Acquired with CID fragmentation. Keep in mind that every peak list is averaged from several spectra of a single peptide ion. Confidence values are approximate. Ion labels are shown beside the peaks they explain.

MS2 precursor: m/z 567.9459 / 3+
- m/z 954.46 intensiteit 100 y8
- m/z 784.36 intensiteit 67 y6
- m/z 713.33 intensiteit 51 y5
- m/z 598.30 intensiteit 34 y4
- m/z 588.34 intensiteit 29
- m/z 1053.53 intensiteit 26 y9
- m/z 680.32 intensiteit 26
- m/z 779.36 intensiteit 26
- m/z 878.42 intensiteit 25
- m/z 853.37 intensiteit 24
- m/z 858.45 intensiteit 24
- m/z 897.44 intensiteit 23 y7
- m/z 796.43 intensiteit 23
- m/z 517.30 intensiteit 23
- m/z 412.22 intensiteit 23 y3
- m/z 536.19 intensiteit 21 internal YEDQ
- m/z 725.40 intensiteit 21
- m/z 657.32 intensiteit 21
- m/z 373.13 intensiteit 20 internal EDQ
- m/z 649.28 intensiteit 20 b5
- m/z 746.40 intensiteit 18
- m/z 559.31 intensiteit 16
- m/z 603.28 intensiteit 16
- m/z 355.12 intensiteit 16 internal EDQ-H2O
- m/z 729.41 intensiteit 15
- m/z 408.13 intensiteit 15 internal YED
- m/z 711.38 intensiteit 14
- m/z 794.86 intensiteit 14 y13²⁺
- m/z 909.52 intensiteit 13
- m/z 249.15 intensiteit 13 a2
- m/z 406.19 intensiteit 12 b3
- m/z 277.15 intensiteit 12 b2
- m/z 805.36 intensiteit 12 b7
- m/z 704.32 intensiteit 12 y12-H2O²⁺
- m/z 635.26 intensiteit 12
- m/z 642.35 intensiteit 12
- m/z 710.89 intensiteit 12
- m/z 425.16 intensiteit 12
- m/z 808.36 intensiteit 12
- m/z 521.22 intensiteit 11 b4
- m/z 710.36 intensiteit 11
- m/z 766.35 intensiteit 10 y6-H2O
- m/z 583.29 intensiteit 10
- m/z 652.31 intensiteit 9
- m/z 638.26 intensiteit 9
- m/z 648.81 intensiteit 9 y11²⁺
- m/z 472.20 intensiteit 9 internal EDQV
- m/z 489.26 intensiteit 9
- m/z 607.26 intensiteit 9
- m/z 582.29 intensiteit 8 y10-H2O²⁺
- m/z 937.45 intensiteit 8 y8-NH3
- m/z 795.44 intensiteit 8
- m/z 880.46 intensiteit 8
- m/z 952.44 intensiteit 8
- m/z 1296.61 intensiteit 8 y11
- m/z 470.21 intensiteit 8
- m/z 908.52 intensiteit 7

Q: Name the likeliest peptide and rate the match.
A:
* IYEDQVGLADWHQK (prob. 0.99)

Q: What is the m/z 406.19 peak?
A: That peak, m/z 406.19, is b3: the first 3 residues (IYE), charge 1+.

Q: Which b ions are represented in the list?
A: b2, b3, b4, b5 and b7.

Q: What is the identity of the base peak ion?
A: m/z: 954.46 | Ion: y8 | Description: the last 8 residues (GLADWHQK), charge 1+

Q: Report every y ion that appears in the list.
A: y3, y4, y5, y6, y7, y8, y9, y11 and y13.